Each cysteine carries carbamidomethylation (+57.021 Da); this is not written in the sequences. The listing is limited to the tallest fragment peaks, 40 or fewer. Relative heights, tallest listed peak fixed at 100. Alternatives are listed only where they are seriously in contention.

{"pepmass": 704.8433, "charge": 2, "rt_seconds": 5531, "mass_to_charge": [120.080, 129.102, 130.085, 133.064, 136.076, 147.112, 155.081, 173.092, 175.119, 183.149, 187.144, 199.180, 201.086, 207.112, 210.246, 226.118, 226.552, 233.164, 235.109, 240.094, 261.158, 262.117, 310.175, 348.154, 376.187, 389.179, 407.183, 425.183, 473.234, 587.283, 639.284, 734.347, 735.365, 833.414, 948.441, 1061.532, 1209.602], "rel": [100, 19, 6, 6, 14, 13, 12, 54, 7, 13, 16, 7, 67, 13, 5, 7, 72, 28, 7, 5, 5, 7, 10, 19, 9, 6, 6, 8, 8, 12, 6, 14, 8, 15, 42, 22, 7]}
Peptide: AEFIDVFNYYK
Confidence: high, 99%
Precursor error: +0.7 ppm | Matched intensity: 70% | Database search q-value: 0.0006 | Source protein: pullulanase (pulA, A0ABX5QSC7) | Location: 736-746 | Observed mass: 1407.672 Da
Peak annotations:
F immonium: 120.080
y_1-H2O: 129.102
y_1-NH3: 130.085
Y immonium: 136.076
y_1: 147.112
a_2: 173.092
b_2: 201.086
int FI-CO: 233.164
int FI: 261.158
int FN: 262.117
y_2: 310.175
b_3: 348.154
int FID: 376.187
int FNY: 425.183
y_3: 473.234
y_4: 587.283
y_5: 734.347
y_6: 833.414
y_7: 948.441
y_8: 1061.532

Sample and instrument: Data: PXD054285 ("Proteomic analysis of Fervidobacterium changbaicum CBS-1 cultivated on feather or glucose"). In terms of species, the sample is from Fervidobacterium changbaicum. The sample: strain: CBS-1; genome: CP026721. Proteolysis: trypsin. Instrument = Orbitrap Exploris 480.